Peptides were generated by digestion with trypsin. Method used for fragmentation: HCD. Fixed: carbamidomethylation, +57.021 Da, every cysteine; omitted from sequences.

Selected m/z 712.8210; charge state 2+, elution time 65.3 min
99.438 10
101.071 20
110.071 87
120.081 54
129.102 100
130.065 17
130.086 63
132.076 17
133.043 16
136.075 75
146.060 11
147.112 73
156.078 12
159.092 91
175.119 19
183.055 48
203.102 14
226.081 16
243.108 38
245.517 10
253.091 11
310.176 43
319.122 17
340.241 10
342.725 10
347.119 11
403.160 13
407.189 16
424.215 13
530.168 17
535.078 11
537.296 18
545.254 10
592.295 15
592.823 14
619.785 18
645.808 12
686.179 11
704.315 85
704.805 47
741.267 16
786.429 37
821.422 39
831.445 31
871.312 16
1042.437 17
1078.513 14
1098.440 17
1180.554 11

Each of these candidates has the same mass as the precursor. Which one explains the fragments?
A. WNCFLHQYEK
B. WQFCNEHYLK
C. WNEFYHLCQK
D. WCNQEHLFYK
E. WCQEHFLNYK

WCQEHFLNYK, listed as E. The counts of b and y ions that match are 2 for A, 2 for B, 2 for C, 5 for D and 9 for E.

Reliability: almost certain
Peak labels: 129.10 = y1-H2O, 159.09 = immonium W, 110.07 = immonium H, 704.32 = precursor-NH3++, 136.08 = immonium Y, 147.11 = y1, 130.09 = y1-NH3, 120.08 = immonium F, 310.18 = y2, 821.42 = y6, 101.07 = immonium Q, 619.79 = y9++, 537.30 = y4, 1098.44 = b8-NH3, 319.12 = a2, 133.04 = immonium C(cam), 407.19 = y3-NH3, 741.27 = b5, 871.31 = b6-NH3, 1078.51 = y8, 424.22 = y3, 347.12 = b2